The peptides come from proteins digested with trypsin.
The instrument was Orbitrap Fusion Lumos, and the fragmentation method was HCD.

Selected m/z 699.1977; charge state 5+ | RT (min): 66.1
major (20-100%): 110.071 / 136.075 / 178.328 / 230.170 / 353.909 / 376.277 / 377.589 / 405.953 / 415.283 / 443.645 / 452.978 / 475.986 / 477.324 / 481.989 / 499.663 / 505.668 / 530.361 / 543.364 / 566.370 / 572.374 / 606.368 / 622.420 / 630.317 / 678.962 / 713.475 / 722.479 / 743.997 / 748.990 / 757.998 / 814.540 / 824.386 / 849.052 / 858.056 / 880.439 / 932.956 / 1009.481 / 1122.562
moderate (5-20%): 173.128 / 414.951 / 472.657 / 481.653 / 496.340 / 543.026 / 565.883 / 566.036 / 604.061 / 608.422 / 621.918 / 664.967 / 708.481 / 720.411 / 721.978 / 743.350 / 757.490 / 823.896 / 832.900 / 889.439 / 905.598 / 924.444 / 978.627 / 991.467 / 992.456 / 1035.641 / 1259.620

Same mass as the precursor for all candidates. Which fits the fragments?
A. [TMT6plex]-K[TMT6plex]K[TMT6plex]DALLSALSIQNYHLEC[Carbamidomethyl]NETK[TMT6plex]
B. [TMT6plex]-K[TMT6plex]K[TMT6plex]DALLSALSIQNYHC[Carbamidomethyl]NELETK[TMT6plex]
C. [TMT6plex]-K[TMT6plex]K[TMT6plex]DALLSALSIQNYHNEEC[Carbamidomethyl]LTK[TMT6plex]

Option A: [TMT6plex]-K[TMT6plex]K[TMT6plex]DALLSALSIQNYHLEC[Carbamidomethyl]NETK[TMT6plex].

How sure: almost certain, 99%
Marked peaks:
757.998	b8++
481.989	b7+++
722.479	b7++
505.668	b8+++
477.324	y2
1009.481	y6
376.277	y1
353.909	b3+++
814.540	b9++
849.052	b10-H2O++
858.056	b10++
678.962	b6++
452.978	b6+++
415.283	b5+++
543.364	b9+++
110.071	Imm-H
622.420	b5++
530.361	b3++
572.374	b10+++
880.439	y5
1122.562	y7
713.475	b7-H2O++
748.990	b8-H2O++
230.170	whole tag
824.386	y11-NH3++
932.956	y13++
606.368	y3
377.589	b4+++
630.317	y8++
136.075	Imm-Y
823.896	y11-H2O++
720.411	y4
905.598	b11-H2O++
832.900	y11++
565.883	b4++
1259.620	y8
889.439	y12++
992.456	y6-NH3
991.467	y6-H2O
978.627	b12++
1035.641	b13++
924.444	y13-NH3++